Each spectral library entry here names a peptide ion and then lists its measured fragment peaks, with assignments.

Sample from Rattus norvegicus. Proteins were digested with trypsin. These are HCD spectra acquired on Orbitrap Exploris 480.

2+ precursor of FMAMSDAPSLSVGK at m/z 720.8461
110.071 46
120.081 68 immonium F
129.066 16
129.102 34 y1-18
130.086 17 y1-17
136.076 83
147.113 35 y1
155.117 25
169.134 16
175.089 17
175.119 31
198.087 17
201.124 21
203.120 97
207.112 18
212.103 25
231.117 31
234.145 28
235.108 56
240.098 21
251.122 100 a2
263.104 38
279.116 60 b2
304.162 17
313.152 21
347.230 16
350.154 59 b3
410.203 26
458.251 35
501.268 43
616.288 18
623.342 16
629.302 22
672.379 18
687.405 54 y7
694.379 28
699.002 16
699.330 25
701.303 18
747.361 33
758.439 27 y8
760.400 25
777.422 20
816.404 18
823.419 29
856.497 16
873.470 34 y9
876.401 44
915.494 31
934.456 18
951.478 27
960.504 100 y10
963.493 17
989.494 23
1011.468 18
1048.494 17
1076.516 35
1078.513 28
1091.543 43 y11
1114.543 45
1162.576 71 y12
1177.565 21
1185.588 19
1209.542 22
Confidence: 99%